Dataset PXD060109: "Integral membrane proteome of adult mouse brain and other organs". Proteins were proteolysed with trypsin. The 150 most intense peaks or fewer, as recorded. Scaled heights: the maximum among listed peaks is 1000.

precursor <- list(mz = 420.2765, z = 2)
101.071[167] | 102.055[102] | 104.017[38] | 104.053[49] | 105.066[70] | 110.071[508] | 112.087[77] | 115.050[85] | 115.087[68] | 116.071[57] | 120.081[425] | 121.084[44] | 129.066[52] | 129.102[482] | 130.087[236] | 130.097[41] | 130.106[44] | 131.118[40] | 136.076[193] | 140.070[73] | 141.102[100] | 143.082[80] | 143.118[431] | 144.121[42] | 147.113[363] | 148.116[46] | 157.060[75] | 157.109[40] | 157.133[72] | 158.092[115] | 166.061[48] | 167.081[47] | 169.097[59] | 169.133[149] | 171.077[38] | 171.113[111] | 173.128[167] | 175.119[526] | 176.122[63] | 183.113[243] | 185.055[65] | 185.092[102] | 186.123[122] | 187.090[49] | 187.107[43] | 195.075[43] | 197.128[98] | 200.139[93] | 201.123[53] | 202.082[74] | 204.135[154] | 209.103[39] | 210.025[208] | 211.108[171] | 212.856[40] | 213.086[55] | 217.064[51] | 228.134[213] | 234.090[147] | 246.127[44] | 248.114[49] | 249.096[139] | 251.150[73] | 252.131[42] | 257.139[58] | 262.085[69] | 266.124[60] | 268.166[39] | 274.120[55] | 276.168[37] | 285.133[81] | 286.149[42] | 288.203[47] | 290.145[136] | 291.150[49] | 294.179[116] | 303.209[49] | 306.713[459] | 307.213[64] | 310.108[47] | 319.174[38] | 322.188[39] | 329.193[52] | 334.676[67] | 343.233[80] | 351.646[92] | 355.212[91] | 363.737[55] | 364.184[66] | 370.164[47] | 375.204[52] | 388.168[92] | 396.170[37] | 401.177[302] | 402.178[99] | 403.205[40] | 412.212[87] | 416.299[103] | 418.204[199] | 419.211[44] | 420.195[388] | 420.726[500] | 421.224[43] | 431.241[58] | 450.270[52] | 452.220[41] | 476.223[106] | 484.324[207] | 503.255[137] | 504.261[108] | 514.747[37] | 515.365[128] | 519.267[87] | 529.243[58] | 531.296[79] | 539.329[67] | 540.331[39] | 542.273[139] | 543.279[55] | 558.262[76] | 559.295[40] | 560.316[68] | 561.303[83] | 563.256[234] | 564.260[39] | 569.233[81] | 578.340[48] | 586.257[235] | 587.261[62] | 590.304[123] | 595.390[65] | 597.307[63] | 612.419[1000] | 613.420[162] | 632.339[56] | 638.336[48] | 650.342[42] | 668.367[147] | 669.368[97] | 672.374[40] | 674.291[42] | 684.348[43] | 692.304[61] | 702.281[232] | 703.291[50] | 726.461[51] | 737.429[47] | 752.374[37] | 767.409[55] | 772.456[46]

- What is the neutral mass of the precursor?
  Computed: 838.538 Da. Method: (m/z − 1.00728) × 2.

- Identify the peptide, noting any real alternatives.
  LNPVLRK (confidence 99%)

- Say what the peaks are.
  112.087 (immonium R-NH3); 129.102 (y1-H2O); 130.087 (y1-NH3); 130.106 (y1-H2O 13C); 147.113 (y1); 148.116 (y1 13C); 200.139 (a2); 211.108 (b2-NH3); 228.134 (b2); 306.713 (y5²⁺); 307.213 (y5²⁺ 13C); 363.737 (y6²⁺); 416.299 (y3); 515.365 (y4); 595.390 (y5-NH3); 612.419 (y5); 613.420 (y5 13C); 726.461 (y6)
Further peaks fit a co-eluting peptide: REDQGLQHFK, charge 3, m/z 419.88; its peaks: 286.149 (b2); 294.179 (y2); 401.177 (b3); 431.241 (y3); 559.295 (y4); 586.257 (b5)